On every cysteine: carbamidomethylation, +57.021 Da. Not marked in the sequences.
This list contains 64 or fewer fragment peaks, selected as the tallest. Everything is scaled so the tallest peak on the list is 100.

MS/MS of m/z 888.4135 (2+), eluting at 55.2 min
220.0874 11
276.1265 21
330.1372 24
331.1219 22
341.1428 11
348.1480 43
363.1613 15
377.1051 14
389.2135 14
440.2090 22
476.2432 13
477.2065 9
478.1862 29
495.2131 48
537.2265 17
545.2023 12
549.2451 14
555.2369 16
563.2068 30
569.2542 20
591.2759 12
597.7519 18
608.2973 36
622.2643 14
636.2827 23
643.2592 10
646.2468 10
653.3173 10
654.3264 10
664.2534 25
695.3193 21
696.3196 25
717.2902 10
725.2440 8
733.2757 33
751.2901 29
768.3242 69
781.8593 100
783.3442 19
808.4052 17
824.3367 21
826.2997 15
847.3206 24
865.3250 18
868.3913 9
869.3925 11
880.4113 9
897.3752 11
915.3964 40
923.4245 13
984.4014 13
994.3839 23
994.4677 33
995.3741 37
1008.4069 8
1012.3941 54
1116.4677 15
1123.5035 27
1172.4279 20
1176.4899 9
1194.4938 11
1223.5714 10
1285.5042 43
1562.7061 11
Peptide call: VNPDQVEADIGNYWR, fairly high, 90%
Modifications: none
Chemical formula: C78H114N22O26
Share of listed intensity explained: 20%
Cleavages seen: 6 of 14
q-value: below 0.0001
Neutral mass: 1774.812 Da
Peak annotations:
b5-NH3	537.2265
b6-NH3	636.2827
b6	653.3173
y5	695.3193
y13 2+	781.8593
y6	808.4052
y7	923.4245
y8	994.4677
y9	1123.5035
y13	1562.7061

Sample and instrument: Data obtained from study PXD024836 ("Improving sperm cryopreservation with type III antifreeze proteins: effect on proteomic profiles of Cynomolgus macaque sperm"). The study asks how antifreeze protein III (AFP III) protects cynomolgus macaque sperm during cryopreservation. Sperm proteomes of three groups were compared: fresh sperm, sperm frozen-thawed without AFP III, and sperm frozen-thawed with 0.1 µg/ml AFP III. Sample details: organism: Macaca fascicularis; material: sperm. Digestion protease: trypsin. The mass spectrometer was timsTOF Pro.